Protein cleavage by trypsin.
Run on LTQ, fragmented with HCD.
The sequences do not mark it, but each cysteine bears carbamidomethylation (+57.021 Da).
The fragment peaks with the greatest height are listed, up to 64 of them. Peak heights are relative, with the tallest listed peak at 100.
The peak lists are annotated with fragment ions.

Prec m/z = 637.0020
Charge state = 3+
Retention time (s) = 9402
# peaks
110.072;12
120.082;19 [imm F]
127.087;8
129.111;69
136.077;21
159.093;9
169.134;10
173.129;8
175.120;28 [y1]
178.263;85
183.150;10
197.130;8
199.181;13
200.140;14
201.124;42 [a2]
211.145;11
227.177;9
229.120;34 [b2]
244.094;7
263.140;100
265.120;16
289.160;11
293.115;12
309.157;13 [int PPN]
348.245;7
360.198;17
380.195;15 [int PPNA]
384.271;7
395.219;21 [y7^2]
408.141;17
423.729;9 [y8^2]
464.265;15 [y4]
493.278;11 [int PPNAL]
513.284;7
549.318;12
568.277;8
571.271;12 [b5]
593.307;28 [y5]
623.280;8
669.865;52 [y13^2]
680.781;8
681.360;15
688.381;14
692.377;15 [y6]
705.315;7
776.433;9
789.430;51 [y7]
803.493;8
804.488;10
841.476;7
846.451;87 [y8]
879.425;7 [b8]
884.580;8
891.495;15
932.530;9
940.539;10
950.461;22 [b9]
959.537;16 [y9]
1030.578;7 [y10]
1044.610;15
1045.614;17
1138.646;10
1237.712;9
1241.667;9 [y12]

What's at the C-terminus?
R, that is, arginine.

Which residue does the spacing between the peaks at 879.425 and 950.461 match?
The residue matching the gap of 71.036 is alanine (A), residue mass 71.037.

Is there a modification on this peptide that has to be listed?
None to report.

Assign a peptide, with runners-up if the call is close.
  DLVNEPPNALGPVEFAAR: 99%

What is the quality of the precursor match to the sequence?
m/z (calc) = 636.9987; error = +5.3 ppm.

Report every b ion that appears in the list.
b2, b5, b8 and b9.

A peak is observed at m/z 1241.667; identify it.
That peak, m/z 1241.667, is y12: the last 12 residues (PNALGPVEFAAR), charge 1+.